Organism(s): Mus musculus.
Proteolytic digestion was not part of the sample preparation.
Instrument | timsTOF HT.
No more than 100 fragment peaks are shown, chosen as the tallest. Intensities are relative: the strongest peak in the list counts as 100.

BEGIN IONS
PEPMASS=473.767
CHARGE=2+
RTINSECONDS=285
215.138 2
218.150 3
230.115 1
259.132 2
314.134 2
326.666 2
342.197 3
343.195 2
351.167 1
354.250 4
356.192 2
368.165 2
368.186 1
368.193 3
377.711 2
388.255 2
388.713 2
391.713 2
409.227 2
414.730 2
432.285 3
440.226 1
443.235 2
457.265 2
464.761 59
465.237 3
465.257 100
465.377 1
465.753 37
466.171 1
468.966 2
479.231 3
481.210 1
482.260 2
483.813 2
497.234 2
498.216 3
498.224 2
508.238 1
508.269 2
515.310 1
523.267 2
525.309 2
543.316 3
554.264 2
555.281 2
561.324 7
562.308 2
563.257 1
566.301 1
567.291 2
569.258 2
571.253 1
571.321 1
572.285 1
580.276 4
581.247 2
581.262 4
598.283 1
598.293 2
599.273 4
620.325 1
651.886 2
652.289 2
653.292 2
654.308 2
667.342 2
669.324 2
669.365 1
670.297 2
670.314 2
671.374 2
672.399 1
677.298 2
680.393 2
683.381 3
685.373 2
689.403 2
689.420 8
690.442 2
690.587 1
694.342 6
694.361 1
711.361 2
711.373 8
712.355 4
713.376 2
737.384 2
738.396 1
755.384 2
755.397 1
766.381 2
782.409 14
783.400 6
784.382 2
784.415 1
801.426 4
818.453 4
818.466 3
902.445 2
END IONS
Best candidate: QEKETIAK
Reliability: 0.99
Next best: none
Modifications: none
Formula: C40H71N11O15
Intensity explained: 57%
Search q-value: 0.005
Protein: ATP synthase peripheral stalk subunit b, mitochondrial (Atp5pb, Q9CQQ7)
Position in protein: 231-238
Measured neutral mass: 945.519 Da
Order not shown by the fragments: T5-I6, A7-K8
Marked peaks:
218.150,y2
432.285,y4
561.324,y5
689.420,y6
818.466,y7
543.316,y5-H2O
672.399,y6-NH3
801.426,y7-NH3
368.193,b3-H2O
497.234,b4-H2O
498.216,b4-NH3
598.283,b5-H2O
599.273,b5-NH3
711.373,b6-H2O
712.355,b6-NH3
356.192,b6-H2O++
782.409,b7-H2O
783.400,b7-NH3
391.713,b7-H2O++
230.115,a2
464.761,parent-H2O++
465.257,parent-NH3++
215.138,internal TI